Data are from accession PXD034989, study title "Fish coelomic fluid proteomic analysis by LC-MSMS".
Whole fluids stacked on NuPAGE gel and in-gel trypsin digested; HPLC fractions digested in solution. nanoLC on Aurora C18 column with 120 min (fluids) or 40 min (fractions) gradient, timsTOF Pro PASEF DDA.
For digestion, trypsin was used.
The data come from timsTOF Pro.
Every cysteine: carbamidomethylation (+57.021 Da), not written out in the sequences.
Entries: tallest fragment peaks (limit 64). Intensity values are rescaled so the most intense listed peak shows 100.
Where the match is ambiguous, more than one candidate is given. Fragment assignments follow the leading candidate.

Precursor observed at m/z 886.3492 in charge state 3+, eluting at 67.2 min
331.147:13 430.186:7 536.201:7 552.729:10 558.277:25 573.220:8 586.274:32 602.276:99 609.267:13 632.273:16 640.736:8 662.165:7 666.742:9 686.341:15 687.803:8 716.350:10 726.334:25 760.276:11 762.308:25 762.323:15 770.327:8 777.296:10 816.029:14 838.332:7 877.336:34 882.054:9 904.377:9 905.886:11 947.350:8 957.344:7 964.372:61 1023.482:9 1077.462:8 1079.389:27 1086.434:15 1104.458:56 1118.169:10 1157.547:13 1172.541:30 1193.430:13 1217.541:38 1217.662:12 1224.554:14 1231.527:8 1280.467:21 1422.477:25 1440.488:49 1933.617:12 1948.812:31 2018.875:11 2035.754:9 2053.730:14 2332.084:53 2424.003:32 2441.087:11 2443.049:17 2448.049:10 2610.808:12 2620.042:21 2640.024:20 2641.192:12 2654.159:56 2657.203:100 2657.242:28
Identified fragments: 602.276 = y5; 762.308 = y6 +C; 877.336 = y7 +D; 964.372 = y8 +S; 1079.389 = y9 +D; 1193.430 = y10 +N; 1280.467 = y11 +S; 640.736 = y11 2+; 1440.488 = y12 +C; 777.296 = y13 2+ +L; 957.344 = y16 2+ +CAE; 430.186 = b3 +WGW; 586.274 = b5 +GV; 904.377 = b8 +GTC; 1104.458 = b10 +AE; 1217.541 = b11 +L; 947.350 = y8-NH3; 1422.477 = y12-H2O; 2053.730 = y18-H2O; 726.334 = b7-H2O; 1086.434 = b10-H2O; 558.277 = a5
Rank 1: WGWGVGTCAELCSNDSDCPNDEK - near certain, 99%
Modifications: only the fixed ones
Theoretical neutral mass: 2656.0265 Da
Bond coverage: 13 of 22
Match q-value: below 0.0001
Order not fixed by the main ion series: W1-W3, G4-V5, G6-T7, A9-E10, P19-K23